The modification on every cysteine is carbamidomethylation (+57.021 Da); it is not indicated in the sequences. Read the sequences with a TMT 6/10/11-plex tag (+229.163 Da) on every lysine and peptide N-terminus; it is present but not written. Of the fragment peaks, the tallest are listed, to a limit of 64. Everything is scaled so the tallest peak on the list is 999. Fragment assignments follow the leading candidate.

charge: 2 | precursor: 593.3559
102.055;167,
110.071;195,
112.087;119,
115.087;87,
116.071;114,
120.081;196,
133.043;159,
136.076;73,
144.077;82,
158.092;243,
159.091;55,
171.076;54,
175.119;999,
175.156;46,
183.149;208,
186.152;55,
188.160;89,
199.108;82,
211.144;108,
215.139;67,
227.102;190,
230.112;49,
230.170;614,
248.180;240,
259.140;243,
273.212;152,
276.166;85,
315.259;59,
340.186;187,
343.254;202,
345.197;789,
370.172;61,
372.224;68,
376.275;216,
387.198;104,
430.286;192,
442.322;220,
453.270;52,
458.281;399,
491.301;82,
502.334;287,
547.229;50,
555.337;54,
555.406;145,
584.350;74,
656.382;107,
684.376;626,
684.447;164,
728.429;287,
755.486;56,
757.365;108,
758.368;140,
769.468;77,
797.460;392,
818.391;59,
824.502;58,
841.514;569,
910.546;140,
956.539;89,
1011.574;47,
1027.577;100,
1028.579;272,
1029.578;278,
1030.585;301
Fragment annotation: imm. E 102.055, imm. R-NH3 112.087, y1-NH3 158.092, y1 175.119, internal-LP-CO 183.149, internal-PE-CO 199.108, internal-LP 211.144, internal-LT 215.139, internal-PE 227.102, cleaved tag 230.170, y2-NH3 259.140, y2 276.166, internal-LPE 340.186, b1 345.197, y3-NH3 372.224, a2 430.286, internal-LPEL 453.270, b2 458.281, y4 502.334, b3 555.337, prec-H2O(2+) 584.350, a4 656.382, b4 684.376, y6 728.429, a5 769.468, b5 797.460, y7 841.514, b6 910.546
Putative peptide: DLPELLTR (almost certain)
Modifications: only the fixed ones
Elemental formula: C50[13C]4H93N12[15N]O16
Theoretical neutral mass: 1184.6968 Da
Mass error: +0.4 ppm
Matched intensity: 62%
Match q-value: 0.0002
Protein match: Programmed cell death 6-interacting protein (pdcd6ip, I3J204)
Location: 443-450
Organism: Oreochromis niloticus

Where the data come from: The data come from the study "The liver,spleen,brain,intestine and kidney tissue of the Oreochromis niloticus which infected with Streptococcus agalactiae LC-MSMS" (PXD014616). The biological material was derived from Oreochromis niloticus niloticus. Conditions of this sample: fraction: 10. The peptides result from digestion with trypsin. The mass spectrometer used was Q Exactive, with HCD as the fragmentation method.